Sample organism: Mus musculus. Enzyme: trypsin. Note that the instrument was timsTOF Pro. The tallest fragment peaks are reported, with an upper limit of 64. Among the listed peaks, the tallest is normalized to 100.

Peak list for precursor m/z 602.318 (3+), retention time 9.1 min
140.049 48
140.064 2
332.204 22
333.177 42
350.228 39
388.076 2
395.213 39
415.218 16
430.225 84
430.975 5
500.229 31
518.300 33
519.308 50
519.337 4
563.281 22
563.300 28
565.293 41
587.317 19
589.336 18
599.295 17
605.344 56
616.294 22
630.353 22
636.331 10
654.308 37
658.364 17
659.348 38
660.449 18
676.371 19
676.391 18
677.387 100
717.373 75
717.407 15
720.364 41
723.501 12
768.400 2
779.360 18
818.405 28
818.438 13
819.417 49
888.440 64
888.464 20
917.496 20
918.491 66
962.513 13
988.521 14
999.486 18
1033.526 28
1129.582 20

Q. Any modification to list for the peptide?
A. None to report.

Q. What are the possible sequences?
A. HVLPASAPDVTSSLPEGK (confidence 99%)

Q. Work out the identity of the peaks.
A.
mz,ion
333.177,y3
430.225,y4
630.353,y6
717.373,y7
818.438,y8
917.496,y9
1129.582,y11
565.293,y11++
518.300,b5
605.344,b6
676.371,b7
888.464,b9
332.204,b3-H2O
658.364,b7-H2O